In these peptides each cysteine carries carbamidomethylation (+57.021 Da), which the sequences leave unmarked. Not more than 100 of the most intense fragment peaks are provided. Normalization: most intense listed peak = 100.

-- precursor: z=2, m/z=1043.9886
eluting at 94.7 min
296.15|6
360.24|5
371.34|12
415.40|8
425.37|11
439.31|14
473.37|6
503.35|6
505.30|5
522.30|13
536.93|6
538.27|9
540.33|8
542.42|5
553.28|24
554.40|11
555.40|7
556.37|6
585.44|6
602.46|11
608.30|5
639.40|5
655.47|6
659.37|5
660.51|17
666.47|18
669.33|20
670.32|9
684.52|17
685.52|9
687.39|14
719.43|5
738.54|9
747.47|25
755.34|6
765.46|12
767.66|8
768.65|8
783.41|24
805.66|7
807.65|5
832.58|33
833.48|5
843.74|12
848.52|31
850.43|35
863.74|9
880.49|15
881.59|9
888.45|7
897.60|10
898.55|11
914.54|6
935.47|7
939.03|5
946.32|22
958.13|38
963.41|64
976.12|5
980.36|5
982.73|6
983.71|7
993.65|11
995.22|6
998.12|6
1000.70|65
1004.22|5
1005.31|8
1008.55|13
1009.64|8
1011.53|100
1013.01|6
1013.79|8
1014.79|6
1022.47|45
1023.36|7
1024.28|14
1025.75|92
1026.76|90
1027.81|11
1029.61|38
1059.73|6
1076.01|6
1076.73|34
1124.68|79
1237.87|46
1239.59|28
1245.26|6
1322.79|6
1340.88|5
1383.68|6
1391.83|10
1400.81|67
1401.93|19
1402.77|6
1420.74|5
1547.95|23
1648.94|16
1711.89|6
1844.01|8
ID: [Carbamyl]-EHETFYIIYTSGSTGNPK (85%); or anything else (15%)
Molecular formula: C93H135N23O32 | Calculated monoisotopic mass: 2085.9643 Da | Explained intensity: 47% | Backbone bonds with an ion: 12 of 17 | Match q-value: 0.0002 | From protein: D-alanine--D-alanyl carrier protein ligase (dltA, P39581) | Residues: 142-159 | Measured neutral mass: 2085.963 Da | Stretches of unproven order: H2-E3, G12-T14, G15-N16, P17-K18
Interpreted peaks: y4+ at 415.40; y7+ at 660.51; y8+ at 747.47; y9+ at 848.52; y10+ at 1011.53; y11+ at 1124.68; y12+ at 1237.87; y13+ at 1400.81; y14+ at 1547.95; y15+ at 1648.94; y17++ at 958.13; b3+ at 439.31; b4+ at 540.33; b5+ at 687.39; b6+ at 850.43; b7+ at 963.41; b8+ at 1076.73; b9+ at 1239.59; b16+ at 1844.01; y6-H2O+ at 585.44; y10-H2O+ at 993.65; y13-NH3+ at 1383.68; y14-H2O++ at 765.46; y16-H2O++ at 880.49; b4-H2O+ at 522.30; b5-H2O+ at 669.33; b10-H2O+ at 1322.79; b15-H2O+ at 1711.89; a5+ at 659.37; a7+ at 935.47; b5-H2O+ 13C at 670.32; y13+ 13C at 1401.93

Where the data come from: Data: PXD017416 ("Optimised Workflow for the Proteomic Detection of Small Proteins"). Species: Bacillus subtilis subsp. subtilis str. 168. The sample: strain: 168 trp+; material: cells; extract: Lys-C digest; method: LTQ Orbitrap Elite, CID. Fragmentation = CID. Fragment masses are of low resolution, good to about 0.5 m/z.